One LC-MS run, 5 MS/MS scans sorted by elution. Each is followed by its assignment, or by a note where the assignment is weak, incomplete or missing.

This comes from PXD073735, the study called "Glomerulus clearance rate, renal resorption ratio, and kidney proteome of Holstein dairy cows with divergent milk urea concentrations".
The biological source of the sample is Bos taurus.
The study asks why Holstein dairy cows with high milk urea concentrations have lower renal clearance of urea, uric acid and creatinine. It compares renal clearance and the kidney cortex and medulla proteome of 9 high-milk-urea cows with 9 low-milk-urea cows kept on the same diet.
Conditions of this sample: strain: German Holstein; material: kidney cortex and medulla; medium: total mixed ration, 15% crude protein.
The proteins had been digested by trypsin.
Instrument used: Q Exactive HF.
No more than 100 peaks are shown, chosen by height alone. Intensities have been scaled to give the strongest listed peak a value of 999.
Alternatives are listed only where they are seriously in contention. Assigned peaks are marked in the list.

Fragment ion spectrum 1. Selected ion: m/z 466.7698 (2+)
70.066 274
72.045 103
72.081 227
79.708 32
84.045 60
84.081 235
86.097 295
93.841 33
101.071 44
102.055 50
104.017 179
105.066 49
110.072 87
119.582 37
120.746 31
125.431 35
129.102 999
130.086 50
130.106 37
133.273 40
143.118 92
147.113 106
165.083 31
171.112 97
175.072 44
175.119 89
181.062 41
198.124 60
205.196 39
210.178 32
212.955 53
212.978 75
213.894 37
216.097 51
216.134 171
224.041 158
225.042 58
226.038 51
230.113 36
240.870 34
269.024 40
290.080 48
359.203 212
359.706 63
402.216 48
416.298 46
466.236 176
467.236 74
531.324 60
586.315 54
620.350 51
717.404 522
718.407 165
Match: unassigned

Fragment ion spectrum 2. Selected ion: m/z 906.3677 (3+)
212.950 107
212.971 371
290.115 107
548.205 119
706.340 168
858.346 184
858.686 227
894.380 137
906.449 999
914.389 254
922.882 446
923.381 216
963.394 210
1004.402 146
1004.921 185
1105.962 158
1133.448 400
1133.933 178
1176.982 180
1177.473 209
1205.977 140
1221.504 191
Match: unknown

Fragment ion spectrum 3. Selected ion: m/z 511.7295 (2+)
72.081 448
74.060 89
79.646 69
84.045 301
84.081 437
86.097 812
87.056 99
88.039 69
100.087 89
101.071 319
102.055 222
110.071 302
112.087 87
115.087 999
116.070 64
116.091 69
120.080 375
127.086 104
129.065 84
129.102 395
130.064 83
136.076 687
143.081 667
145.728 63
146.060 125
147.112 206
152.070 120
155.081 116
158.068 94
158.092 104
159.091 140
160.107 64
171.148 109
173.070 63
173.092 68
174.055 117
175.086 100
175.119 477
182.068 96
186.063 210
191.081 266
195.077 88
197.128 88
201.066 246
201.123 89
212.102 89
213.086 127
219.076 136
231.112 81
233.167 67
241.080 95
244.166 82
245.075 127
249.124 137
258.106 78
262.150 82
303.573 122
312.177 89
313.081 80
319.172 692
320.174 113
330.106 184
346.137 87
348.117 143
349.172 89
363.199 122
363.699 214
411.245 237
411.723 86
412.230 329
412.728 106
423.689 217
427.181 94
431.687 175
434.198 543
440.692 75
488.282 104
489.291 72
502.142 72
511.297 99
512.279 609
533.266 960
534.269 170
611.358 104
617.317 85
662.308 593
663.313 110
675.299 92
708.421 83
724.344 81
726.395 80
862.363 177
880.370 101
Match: unknown

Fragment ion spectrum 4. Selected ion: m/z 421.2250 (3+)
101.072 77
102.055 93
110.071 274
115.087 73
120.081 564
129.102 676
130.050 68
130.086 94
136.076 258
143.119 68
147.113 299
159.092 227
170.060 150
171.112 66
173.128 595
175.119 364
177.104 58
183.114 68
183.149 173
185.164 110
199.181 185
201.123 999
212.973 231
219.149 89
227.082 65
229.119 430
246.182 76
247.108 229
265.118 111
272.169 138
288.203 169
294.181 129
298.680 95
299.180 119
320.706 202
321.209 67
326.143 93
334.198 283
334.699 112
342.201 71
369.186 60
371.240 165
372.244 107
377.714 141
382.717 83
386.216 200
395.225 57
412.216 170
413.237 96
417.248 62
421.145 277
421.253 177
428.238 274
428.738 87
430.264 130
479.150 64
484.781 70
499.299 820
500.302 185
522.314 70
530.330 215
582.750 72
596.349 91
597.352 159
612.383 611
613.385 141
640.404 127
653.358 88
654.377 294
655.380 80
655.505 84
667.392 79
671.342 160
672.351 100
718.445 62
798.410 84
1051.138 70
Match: unknown

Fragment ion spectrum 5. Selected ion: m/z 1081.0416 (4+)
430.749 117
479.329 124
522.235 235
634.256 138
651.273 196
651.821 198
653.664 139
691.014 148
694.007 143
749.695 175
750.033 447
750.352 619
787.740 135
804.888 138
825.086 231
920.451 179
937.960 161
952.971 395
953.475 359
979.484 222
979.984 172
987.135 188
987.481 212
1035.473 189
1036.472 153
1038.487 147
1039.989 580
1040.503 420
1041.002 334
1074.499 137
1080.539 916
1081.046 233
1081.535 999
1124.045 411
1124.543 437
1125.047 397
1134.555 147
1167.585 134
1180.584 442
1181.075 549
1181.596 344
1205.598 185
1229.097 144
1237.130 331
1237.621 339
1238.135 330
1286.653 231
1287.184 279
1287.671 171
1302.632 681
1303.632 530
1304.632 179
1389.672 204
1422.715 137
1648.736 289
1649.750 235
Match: unknown